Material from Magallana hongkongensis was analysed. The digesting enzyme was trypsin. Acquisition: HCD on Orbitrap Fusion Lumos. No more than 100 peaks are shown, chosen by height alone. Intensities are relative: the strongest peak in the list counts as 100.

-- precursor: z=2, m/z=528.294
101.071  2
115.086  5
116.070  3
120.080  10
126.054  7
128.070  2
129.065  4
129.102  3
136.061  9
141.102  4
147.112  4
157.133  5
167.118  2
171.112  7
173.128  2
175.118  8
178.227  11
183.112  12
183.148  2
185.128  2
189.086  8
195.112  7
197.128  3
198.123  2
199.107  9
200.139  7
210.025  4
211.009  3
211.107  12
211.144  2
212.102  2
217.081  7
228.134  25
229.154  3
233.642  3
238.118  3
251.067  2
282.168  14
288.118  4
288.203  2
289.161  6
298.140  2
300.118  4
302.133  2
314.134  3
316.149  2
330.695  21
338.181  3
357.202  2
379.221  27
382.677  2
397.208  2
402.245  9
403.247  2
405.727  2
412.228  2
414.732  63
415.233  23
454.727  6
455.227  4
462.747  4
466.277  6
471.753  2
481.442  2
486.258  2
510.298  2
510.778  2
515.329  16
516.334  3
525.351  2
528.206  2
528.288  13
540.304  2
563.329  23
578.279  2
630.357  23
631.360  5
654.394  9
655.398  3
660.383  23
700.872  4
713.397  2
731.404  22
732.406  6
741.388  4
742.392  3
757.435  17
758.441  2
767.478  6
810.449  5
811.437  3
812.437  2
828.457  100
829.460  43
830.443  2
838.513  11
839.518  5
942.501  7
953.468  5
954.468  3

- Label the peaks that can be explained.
  171.112  internal PT-CO
175.118  y(1)
189.086  internal TD-CO
199.107  internal PT
200.139  a(2)
211.107  b(2)-NH3
212.102  internal NP
217.081  internal TD
228.134  b(2)
289.161  y(2)
314.134  internal PTD
357.202  y(6)-H2O^2
402.245  y(3)
403.247  y(3) isotope
405.727  y(7)-H2O^2
414.732  y(7)^2
415.233  y(7)^2 isotope
462.747  y(8)-H2O^2
471.753  y(8)^2
515.329  y(4)
516.334  y(4) isotope
540.304  internal PTDLL
630.357  y(5)
631.360  y(5) isotope
713.397  y(6)-H2O
731.404  y(6)
732.406  y(6) isotope
810.449  y(7)-H2O
811.437  y(7)-NH3
812.437  y(7)-NH3 isotope
828.457  y(7)
829.460  y(7) isotope
942.501  y(8)

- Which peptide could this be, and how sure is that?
  - INPTDLLNR	very high, 99%

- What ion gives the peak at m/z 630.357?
  Peak at m/z 630.357, assigned y(5): the last 5 residues (DLLNR), charge 1+.